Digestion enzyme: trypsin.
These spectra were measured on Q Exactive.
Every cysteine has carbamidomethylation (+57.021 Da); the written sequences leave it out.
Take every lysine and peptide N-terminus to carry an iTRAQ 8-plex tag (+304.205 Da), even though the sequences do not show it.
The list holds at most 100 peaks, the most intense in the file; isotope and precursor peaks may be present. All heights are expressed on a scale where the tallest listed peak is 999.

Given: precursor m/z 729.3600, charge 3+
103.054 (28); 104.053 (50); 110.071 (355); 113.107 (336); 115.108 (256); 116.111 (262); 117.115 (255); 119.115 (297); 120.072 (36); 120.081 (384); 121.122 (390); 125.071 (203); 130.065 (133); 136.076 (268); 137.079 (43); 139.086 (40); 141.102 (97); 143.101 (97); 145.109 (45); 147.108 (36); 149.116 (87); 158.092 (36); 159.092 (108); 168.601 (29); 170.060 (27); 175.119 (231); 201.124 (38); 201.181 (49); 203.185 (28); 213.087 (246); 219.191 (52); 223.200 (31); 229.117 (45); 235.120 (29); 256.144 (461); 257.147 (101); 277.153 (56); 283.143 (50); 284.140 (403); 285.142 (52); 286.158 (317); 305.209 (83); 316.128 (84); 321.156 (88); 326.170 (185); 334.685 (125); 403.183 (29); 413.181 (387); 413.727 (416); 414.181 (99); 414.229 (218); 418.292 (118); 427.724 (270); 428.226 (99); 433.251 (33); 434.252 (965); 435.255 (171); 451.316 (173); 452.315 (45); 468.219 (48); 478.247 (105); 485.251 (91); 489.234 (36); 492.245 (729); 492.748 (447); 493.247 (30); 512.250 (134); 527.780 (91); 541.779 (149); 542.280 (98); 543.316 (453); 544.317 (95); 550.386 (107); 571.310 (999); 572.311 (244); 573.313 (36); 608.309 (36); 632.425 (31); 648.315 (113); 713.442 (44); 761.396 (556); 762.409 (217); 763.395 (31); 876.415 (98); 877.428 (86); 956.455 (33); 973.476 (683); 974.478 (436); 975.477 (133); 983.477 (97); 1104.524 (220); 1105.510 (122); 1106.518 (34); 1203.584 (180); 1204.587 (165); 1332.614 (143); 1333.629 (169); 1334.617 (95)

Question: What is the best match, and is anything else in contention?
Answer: EHPWEVMPDLYFYR
Probability correct: 0.99

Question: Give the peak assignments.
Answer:
104.053: imm(M)
110.071: imm(H)
113.107: reporter ion
115.108: reporter ion
116.111: reporter ion
117.115: reporter ion
119.115: reporter ion
121.122: reporter ion
136.076: imm(Y)
137.079: imm(Y) 13C
158.092: y1-NH3
159.092: imm(W)
175.119: y1
201.124: int(EV-CO)
213.087: int(PD)
229.117: int(EV)
235.120: int(HP)
256.144: int(PW-CO)
257.147: int(PW-CO) 13C
277.153: b2-H2O^2
284.140: int(PW)
285.142: int(PW) 13C
286.158: b2^2
305.209: whole tag
316.128: int(WE)
321.156: y2-NH3
326.170: int(PDL)
334.685: b3^2
413.181: int(PWE)
414.181: int(PWE) 13C
427.724: b4^2
428.226: b4^2 13C
434.252: b1
435.255: b1 13C
468.219: y3-NH3
485.251: y3
489.234: int(PDLY)
492.245: b5^2
492.748: b5^2 13C
493.247: b5^2 13C2
512.250: int(PWEV)
541.779: b6^2
542.280: b6^2 13C
543.316: a2
544.317: a2 13C
571.310: b2
572.311: b2 13C
573.313: b2 13C2
648.315: y4
761.396: y5
876.415: y6
956.455: y7-NH3
973.476: y7
974.478: y7 13C
975.477: y7 13C2
983.477: b5
1104.524: y8
1203.584: y9
1204.587: y9 13C
1332.614: y10
1333.629: y10 13C

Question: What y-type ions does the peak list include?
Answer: y1, y3, y4, y5, y6, y7, y8, y9 and y10.

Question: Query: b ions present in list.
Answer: b1, b2, b3, b4, b5 and b6.